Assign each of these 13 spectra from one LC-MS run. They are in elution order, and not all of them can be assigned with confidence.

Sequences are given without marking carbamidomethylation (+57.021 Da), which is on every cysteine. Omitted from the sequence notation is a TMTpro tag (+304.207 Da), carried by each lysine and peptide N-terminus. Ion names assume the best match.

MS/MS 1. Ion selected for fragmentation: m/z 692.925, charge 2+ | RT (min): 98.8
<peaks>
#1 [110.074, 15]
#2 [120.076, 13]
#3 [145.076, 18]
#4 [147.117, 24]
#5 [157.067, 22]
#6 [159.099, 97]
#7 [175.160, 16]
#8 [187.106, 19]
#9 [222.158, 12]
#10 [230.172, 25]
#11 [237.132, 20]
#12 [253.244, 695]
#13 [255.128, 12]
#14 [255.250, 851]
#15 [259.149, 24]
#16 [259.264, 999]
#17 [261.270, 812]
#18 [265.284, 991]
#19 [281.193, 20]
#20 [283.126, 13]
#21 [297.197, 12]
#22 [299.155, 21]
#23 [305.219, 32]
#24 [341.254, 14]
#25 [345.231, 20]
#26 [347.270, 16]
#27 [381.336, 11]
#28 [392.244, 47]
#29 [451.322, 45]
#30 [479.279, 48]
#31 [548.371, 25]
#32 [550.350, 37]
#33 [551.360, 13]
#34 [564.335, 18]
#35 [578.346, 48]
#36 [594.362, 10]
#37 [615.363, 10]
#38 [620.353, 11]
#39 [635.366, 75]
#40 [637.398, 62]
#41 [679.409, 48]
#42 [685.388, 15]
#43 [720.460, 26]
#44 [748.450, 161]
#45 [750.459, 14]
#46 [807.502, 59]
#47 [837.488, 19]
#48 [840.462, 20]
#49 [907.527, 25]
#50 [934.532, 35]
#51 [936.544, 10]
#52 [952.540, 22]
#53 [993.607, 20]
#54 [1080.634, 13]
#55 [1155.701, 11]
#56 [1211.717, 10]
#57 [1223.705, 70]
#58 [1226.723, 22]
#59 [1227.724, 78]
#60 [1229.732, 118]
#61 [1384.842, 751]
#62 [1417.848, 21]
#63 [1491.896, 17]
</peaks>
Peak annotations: y1 +K (451.322), y2 +W (637.398), y4 +GL (807.502), y6 +SV (993.607), b1 +S (392.244), b2 +S (479.279), b3 +V (578.346), b4 +G (635.366), b5 +L (748.450), b6 +W (934.532), a3 (550.350), a5 (720.460), p (1384.842)
Peptide call: SSVGLWK, probability 90%
Mods: only the fixed ones

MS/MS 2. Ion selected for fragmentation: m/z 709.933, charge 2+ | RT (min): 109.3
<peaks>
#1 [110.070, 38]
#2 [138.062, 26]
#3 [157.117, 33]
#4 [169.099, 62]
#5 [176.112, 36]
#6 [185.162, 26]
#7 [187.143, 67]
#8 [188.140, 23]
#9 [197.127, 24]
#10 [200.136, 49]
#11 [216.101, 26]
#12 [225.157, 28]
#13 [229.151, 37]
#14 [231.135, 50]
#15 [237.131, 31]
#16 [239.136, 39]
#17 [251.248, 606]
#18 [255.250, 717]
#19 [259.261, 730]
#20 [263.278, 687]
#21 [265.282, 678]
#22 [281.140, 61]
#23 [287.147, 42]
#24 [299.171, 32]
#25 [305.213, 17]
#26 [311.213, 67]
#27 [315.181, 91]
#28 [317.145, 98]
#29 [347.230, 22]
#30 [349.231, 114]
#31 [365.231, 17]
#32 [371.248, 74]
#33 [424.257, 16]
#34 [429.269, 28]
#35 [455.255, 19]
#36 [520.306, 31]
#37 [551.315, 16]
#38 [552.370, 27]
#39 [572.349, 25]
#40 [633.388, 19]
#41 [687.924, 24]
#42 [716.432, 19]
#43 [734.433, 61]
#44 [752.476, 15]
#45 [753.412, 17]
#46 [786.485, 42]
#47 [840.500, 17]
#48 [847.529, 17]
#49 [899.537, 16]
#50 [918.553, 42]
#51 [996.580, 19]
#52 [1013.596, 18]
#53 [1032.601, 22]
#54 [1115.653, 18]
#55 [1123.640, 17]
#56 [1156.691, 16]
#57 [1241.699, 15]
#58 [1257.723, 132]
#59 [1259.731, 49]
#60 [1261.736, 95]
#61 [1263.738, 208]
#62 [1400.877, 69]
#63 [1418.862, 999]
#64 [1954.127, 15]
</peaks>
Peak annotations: y5 (572.349), y7 +TL (786.485), y9 +NI (1013.596), b2 +TN (520.306), b3 +I (633.388), b4 +T (734.433), b5 +L (847.529), b6 +A (918.553), b7 +N (1032.601), y9-NH3 (996.580), b4-H2O (716.432), p (1418.862), tag ion (305.213)
Peptide call: TNITLANVIR, probability 90%
Mods: only the fixed ones

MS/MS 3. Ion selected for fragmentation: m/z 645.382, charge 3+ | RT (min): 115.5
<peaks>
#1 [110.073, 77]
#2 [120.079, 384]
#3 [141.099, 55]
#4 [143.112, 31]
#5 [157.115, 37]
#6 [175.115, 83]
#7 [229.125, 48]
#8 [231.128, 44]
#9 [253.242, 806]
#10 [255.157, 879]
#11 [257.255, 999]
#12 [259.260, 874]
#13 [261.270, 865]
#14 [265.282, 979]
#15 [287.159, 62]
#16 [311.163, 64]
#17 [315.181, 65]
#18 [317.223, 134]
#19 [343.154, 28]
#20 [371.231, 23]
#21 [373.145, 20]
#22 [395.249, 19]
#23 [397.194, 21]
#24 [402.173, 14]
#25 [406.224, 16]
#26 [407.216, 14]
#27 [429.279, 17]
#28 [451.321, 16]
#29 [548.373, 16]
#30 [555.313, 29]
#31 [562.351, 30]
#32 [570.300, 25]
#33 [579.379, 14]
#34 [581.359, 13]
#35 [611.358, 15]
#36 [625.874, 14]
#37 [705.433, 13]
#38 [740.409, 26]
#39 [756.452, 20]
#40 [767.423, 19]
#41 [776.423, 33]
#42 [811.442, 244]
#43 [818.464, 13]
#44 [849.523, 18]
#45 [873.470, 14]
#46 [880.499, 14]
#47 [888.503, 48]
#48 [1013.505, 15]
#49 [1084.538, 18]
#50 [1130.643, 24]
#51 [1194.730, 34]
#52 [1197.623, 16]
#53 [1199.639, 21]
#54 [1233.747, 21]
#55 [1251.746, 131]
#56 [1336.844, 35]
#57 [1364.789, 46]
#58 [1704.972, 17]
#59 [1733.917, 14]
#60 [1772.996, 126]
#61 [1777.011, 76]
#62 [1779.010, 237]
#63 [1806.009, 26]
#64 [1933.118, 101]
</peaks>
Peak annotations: y4 (570.300), y6 +GI (740.409), y7 +A (811.442), y7++ (406.224), y9 +SD (1013.505), y10 +A (1084.538), y11 +L (1197.623), b5++ (562.351), b6 +A (1194.730), b7 +G (1251.746), b9++ +IF (756.452), b11++ +FT (880.499), b7-H2O (1233.747), Imm-F (120.079)
Peptide call: KLASDAGIFFTR, probability 90%
Mods: only the fixed ones

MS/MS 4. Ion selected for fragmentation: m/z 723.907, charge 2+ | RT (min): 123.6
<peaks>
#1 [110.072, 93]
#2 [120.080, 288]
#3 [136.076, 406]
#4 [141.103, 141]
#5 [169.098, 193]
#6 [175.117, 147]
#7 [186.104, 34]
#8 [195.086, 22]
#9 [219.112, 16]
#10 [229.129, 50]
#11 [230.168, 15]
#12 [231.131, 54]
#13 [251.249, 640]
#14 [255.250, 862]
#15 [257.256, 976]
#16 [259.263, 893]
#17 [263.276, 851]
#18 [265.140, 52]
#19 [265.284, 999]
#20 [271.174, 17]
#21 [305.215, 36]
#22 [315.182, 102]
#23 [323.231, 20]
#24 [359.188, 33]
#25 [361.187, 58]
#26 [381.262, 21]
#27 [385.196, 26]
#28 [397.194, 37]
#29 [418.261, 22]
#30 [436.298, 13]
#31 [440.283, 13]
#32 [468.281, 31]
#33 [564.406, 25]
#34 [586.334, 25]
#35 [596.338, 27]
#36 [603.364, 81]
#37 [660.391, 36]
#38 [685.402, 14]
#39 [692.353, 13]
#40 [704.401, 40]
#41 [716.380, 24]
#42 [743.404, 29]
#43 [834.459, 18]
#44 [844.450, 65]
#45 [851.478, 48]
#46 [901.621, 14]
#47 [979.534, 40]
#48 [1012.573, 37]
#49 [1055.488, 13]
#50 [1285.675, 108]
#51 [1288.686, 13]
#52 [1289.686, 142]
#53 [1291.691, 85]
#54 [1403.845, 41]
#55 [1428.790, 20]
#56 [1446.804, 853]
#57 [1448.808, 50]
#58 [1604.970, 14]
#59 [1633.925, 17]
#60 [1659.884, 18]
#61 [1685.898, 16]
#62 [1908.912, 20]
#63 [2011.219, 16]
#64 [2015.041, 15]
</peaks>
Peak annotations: y1 +R (175.117), y5 (603.364), y6 +T (704.401), y7 +F (851.478), y8 +Q (979.534), b1 +Y (468.281), b2 +Q (596.338), b3 +F (743.404), b4 +T (844.450), y2-NH3 (271.174), y5-NH3 (586.334), y7-NH3 (834.459), a1 (440.283), p (1446.804), Imm-F (120.080), Imm-Y (136.076), tag ion (305.215)
Peptide call: YQFTPAFLR, probability 90%
Mods: only the fixed ones

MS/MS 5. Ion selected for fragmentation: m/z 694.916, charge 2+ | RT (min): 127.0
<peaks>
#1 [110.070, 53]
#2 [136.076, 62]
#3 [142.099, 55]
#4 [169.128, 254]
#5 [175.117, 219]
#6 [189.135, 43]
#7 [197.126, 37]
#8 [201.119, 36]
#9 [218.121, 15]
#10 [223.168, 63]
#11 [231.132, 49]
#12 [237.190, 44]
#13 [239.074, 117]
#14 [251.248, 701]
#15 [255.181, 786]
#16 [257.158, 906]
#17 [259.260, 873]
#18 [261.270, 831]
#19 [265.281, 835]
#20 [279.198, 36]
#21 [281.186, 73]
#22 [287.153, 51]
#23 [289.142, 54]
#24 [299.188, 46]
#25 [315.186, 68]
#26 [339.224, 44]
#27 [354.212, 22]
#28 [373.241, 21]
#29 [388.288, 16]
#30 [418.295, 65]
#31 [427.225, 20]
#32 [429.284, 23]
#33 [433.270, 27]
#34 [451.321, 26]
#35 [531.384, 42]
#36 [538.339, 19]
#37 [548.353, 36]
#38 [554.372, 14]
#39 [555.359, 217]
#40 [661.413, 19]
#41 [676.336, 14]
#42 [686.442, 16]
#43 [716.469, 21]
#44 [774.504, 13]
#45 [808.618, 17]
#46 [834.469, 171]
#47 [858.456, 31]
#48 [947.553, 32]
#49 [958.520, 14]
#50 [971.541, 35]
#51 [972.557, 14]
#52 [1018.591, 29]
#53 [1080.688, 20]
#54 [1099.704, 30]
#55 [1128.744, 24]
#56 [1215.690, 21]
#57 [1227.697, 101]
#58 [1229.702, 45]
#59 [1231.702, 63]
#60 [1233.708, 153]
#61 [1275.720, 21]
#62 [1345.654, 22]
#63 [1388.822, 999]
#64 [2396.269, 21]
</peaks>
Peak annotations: y1 +R (175.117), y5 (555.359), y8 +MGD (858.456), y9 +L (971.541), b1 +L (418.295), b2 +L (531.384), b5 +MGD (834.469), b6 +L (947.553), b7 +A (1018.591), y2-NH3 (257.158), y3-NH3 (354.212), y5-NH3 (538.339), p (1388.822)
Peptide call: LLMGDLAPVR, probability 99%
Mods: only the fixed ones

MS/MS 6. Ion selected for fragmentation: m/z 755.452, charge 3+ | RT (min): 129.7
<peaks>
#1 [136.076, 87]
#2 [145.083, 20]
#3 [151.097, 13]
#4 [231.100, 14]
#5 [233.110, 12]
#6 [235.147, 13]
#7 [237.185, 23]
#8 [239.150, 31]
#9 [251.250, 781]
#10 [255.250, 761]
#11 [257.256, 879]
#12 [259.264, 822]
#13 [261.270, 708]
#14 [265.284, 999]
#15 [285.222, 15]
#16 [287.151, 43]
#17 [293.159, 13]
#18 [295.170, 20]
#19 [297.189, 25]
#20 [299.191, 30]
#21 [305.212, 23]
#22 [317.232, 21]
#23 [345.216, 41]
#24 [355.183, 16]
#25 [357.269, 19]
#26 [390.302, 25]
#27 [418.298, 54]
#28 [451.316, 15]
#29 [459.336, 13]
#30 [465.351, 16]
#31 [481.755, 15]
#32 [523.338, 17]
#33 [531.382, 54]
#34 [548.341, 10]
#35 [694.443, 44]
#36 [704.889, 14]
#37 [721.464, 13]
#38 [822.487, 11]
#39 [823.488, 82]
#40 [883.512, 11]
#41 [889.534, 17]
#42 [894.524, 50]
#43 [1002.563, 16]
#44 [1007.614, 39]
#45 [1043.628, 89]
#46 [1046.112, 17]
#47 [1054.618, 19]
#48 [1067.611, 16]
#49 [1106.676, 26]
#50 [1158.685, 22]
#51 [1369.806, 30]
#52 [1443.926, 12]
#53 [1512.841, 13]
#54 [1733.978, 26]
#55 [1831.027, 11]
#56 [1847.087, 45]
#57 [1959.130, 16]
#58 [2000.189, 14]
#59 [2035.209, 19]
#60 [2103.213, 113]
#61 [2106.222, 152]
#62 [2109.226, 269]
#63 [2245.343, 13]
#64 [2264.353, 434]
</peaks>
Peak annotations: y1 +K (451.316), y4 +DCK (1158.685), y9 (1733.978), y10 +L (1847.087), b1 +L (418.298), b2 +L (531.382), b3 +Y (694.443), b4 +E (823.488), b5 +A (894.524), b6 +L (1007.614), b7 +V (1106.676), a1 (390.302), p (2264.353), Imm-Y (136.076), tag ion (305.212)
Peptide call: LLYEALVDCKK, probability 90%
Mods: only the fixed ones

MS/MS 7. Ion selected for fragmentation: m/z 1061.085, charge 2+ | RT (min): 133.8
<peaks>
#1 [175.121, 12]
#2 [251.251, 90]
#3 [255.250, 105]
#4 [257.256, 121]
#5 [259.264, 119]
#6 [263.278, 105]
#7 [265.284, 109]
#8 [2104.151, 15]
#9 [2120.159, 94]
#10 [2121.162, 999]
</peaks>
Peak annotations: y1 +R (175.121), p (2121.162)
Peptide call: AKFEELNMDLFR, probability 60%

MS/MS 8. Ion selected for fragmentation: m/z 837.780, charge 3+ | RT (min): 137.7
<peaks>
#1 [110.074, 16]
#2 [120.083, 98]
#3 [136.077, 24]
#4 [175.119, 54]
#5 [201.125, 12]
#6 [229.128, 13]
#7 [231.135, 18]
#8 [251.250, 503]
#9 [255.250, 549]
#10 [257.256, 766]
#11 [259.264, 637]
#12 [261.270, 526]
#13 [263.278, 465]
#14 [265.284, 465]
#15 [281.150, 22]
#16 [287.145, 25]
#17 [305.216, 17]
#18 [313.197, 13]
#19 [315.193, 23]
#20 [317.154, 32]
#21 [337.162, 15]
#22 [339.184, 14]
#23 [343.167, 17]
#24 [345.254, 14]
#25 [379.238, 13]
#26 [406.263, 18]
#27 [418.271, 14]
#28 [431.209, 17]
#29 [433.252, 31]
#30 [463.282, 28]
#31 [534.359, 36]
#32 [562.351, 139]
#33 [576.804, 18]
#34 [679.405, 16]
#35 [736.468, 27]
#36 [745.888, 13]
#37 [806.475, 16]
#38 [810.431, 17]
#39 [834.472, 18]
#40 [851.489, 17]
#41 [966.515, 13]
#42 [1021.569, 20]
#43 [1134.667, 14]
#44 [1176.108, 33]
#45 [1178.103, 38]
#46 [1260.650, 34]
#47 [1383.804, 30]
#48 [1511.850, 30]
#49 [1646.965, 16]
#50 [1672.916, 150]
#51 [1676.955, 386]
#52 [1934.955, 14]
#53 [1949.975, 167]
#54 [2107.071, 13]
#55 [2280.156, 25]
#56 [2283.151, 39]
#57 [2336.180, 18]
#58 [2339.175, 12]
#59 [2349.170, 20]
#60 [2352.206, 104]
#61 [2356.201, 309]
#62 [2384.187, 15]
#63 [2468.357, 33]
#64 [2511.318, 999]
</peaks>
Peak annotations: y1 +R (175.119), y3 +EK (736.468), y4 +D (851.489), y5 +D (966.515), y7 +FF (1260.650), y9++ +MV (745.888), y13 (1949.975), b1 +T (406.263), b2 +G (463.282), b3 +V (562.351), b5 +PF (806.475), b7 +SQ (1021.569), y4-NH3 (834.472), a3 (534.359), p (2511.318), Imm-F (120.083), tag ion (305.216)
Peptide call: TGVPFSQMVFFDDEKR, probability 90%
Mods: only the fixed ones

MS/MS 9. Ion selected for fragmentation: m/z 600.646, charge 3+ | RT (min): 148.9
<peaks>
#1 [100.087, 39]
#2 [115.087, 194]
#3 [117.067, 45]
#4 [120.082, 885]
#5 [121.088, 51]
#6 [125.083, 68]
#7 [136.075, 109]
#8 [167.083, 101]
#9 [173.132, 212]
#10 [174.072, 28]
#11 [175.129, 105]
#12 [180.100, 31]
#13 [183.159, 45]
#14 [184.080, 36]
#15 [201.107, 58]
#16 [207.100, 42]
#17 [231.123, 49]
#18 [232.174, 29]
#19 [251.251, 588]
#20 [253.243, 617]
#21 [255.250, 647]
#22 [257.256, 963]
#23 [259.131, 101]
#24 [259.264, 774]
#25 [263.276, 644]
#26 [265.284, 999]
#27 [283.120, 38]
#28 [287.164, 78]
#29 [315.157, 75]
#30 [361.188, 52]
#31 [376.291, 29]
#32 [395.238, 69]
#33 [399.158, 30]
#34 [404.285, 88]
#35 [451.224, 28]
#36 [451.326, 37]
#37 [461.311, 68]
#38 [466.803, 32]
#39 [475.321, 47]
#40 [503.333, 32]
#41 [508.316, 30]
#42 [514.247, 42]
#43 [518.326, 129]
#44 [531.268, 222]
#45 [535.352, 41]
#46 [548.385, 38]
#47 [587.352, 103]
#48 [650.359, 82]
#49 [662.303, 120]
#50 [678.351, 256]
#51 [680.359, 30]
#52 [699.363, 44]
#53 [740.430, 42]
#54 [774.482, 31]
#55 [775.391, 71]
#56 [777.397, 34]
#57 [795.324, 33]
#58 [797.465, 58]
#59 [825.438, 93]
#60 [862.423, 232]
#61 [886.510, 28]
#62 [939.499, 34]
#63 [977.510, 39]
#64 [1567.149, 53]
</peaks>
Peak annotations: y4 (531.268), y5 +M (662.303), y6 +L (775.391), y7 +S (862.423), b1 +V (404.285), b2 +G (461.311), b3 +G (518.326), b4 +C (678.351), b5 +F (825.438), y4-NH3 (514.247), a1 (376.291), a4 (650.359), Imm-F (120.082)
Peptide call: VGGCFLSLMPQMR, probability 99%
Mods: only the fixed ones

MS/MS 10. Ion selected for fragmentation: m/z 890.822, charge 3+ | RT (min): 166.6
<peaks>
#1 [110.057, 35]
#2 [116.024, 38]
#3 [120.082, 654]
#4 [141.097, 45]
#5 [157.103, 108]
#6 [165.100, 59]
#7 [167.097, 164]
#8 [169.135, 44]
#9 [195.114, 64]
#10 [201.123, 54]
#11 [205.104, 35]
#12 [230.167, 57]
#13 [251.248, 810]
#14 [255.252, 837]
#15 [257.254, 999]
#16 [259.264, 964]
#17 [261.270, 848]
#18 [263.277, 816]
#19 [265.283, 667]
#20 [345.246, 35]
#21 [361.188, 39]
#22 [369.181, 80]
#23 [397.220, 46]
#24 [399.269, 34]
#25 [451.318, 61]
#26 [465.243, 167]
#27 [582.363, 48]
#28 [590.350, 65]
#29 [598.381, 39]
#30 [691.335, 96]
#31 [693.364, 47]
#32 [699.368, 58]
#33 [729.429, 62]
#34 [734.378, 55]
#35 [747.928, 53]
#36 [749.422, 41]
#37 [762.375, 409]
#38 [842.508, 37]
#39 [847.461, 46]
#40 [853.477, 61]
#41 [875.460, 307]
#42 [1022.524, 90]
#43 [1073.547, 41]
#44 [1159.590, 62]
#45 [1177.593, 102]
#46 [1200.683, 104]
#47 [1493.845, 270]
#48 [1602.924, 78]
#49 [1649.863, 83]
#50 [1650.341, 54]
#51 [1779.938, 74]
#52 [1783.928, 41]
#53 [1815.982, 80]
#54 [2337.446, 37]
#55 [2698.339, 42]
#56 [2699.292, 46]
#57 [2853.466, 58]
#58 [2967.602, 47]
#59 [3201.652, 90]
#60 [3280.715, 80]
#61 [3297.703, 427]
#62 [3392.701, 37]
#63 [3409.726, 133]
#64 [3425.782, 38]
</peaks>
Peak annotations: y1 +K (451.318), y2 +F (598.381), y3 +M (729.429), y4 +L (842.508), y7 +PFN (1200.683), y10 +PPV (1493.845), b3 +SPT (590.350), b9 (1177.593), b8-NH3 (1073.547), b9-H2O (1159.590), Imm-F (120.082)
Peptide call: SPTTGNDLSPPVPFNLMFK, probability 90%
Mods: only the fixed ones

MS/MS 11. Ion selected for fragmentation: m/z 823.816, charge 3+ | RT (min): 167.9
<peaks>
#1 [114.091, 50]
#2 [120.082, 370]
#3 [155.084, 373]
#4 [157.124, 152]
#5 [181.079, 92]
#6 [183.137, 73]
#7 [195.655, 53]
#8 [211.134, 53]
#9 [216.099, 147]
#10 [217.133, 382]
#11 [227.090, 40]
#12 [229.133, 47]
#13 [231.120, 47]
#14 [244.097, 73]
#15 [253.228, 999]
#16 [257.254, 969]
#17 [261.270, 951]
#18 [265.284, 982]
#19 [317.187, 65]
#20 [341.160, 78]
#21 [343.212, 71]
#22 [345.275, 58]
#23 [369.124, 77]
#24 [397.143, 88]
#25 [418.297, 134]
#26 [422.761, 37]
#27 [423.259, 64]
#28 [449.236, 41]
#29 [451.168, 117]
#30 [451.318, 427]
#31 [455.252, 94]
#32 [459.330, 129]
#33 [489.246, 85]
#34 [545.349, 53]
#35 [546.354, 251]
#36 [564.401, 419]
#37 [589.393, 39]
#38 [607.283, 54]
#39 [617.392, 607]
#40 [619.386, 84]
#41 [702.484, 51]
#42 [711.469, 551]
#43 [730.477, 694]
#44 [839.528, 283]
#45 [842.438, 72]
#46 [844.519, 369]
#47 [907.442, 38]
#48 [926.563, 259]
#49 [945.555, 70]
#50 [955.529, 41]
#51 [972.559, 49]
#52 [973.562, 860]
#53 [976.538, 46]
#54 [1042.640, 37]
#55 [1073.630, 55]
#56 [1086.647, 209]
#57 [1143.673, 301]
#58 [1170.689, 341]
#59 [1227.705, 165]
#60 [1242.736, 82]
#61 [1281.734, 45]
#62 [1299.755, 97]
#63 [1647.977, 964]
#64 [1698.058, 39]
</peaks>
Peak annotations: y1 +K (451.318), y2 +I (564.401), y3 +F (711.469), y4 +Q (839.528), y5 +S (926.563), y6 +F (1073.630), y7 +P (1170.689), y8 +G (1227.705), b1 +I (418.297), b2 +Q (546.354), b3 +A (617.392), b4 +I (730.477), b5 +N (844.519), b6 +E (973.562), b7 +I (1086.647), b8 +G (1143.673), b9 +V (1242.736), b10 +G (1299.755), b10-H2O (1281.734), a3 (589.393), a4 (702.484), internal SQ (216.099), internal PFSQF (607.283), Imm-F (120.082)
Peptide call: IQAINEIGVGPFSQFIK, probability 99%
Mods: only the fixed ones

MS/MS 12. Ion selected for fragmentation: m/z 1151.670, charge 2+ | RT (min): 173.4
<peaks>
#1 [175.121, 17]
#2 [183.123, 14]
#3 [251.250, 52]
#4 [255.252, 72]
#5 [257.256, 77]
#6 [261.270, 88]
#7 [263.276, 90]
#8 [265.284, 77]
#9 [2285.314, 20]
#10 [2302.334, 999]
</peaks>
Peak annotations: y1 +R (175.121), p (2302.334)
Peptide call: LEILTNLANEANISTLLR, probability 60%

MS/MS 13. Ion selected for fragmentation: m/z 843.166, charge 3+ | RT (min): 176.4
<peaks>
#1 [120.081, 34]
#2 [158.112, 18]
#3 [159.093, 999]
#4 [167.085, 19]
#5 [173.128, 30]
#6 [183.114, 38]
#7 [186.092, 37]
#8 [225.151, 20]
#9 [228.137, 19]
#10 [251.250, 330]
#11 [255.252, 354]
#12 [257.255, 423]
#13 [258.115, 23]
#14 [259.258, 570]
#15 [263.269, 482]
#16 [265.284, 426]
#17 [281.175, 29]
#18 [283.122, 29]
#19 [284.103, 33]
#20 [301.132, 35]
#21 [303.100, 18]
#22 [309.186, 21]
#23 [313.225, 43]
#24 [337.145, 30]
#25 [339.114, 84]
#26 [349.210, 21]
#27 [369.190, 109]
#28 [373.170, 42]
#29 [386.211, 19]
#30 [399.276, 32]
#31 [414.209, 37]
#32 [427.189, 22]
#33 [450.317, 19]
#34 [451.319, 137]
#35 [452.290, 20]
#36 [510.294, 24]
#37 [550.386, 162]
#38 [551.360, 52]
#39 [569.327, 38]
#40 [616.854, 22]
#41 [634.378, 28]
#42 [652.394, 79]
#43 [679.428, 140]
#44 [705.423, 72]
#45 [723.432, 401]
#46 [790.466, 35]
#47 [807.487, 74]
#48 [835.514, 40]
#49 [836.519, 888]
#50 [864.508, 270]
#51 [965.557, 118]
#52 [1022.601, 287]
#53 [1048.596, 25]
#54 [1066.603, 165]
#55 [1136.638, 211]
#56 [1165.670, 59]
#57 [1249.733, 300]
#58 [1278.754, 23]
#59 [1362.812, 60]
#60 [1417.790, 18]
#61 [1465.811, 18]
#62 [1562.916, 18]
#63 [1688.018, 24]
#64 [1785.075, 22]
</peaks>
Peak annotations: y1 +K (451.319), y2 +V (550.386), y3 +E (679.428), y4 +Q (807.487), y5 +G (864.508), y6 +T (965.557), y7 +T (1066.603), y8 +V (1165.670), y9 +L (1278.754), b3 +FVT (652.394), b4 +A (723.432), b5 +I (836.519), b6 +W (1022.601), b7 +N (1136.638), b8 +L (1249.733), b9 +L (1362.812), b11 +VT (1562.916), y4-NH3 (790.466), y7-H2O (1048.596), b4-H2O (705.423), internal IWN (414.209), Imm-F (120.081), Imm-W (159.093)
Peptide call: FVTAIWNLLVTTGQEVK, probability 99%
Mods: only the fixed ones

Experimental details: The sample under study is from Cricetulus griseus. Sample conditions: run type: fraction series; strain: CHO-K1 GS; material: cells; extract: tryptic peptides, high pH reversed-phase fraction; fraction: fraction 4. The protease here was trypsin. The experiment used timsTOF Pro as its mass spectrometer.